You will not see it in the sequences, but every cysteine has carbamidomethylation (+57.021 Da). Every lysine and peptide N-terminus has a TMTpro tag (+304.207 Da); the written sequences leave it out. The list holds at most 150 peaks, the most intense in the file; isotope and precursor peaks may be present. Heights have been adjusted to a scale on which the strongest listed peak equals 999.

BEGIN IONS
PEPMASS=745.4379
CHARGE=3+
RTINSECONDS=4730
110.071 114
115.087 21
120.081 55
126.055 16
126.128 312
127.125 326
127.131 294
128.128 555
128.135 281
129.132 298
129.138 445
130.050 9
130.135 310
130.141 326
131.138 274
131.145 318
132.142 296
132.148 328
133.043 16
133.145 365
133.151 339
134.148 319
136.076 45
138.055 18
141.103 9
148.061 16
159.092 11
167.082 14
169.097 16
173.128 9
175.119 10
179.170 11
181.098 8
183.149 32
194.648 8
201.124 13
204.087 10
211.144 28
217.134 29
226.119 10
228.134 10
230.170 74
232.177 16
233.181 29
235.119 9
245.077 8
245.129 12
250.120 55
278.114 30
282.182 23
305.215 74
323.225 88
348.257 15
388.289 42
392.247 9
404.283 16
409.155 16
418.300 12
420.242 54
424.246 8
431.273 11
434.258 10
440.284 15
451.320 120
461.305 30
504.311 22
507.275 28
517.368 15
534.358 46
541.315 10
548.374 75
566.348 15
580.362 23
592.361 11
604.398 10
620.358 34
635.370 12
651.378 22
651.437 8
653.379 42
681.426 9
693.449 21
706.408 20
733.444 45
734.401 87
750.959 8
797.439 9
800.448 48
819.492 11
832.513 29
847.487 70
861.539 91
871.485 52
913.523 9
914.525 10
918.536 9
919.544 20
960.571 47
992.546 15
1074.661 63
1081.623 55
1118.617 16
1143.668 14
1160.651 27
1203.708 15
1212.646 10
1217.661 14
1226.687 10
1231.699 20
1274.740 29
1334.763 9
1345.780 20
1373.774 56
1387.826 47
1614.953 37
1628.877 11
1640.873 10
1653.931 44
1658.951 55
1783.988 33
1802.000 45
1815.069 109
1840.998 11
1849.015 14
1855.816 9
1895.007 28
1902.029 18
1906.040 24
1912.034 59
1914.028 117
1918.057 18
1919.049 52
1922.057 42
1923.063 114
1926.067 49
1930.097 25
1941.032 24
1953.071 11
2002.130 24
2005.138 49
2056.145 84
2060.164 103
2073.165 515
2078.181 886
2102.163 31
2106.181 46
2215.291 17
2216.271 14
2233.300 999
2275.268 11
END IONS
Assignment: DSINILAEGRPALEK
P(correct): 99%
PTMs: only the fixed ones | Chemical formula: C86[13C]14H170N22[15N]4O30 | Monoisotopic mass: 2233.2927 Da | Bond coverage: 13 of 14 | From protein: Phosphoribosylformylglycinamidine synthase (Pfas, D4AB17) | Residues: 172-186 | Neutral mass: 2233.292 Da | Residues the ladder does not order: P11-A12
Assignments: tag reporter 126.13, tag reporter 127.13, tag reporter 127.13, tag reporter 128.13, tag reporter 128.14, tag reporter 129.13, tag reporter 129.14, tag reporter 130.14, tag reporter 130.14, tag reporter 131.14, tag reporter 131.15, tag reporter 132.14, tag reporter 132.15, tag reporter 133.15, tag reporter 133.15, tag reporter 134.15, tag ion 305.22, a1 392.25, b1 420.24, y5++ 431.27, y1 451.32, b2 507.28, y2 580.36, a3 592.36, b3 620.36, y3 693.45, a4 706.41, b4 734.40, y11++ 750.96, a5 819.49, b5 847.49, y5 861.54, b6 960.57, y7 1074.66, b8 1160.65, y8 1203.71, b9 1217.66, y9 1274.74, a10 1345.78, b10 1373.77, y10 1387.83, y12 1614.95, b14 1783.99, y14 1815.07

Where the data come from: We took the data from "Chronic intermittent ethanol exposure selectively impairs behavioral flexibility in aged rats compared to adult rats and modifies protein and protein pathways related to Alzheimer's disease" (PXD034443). Sample source (organism): Rattus norvegicus. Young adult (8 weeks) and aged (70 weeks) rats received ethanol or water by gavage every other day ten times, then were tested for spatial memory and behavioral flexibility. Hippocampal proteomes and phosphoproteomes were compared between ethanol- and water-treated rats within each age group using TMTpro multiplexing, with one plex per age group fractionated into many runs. The sample: material: hippocampus; time: young adult (8 weeks old at start); tmt mix: ethanol gavage and water gavage rats; fraction: 3. The proteins underwent trypsin digestion. Instrument | Q Exactive HF.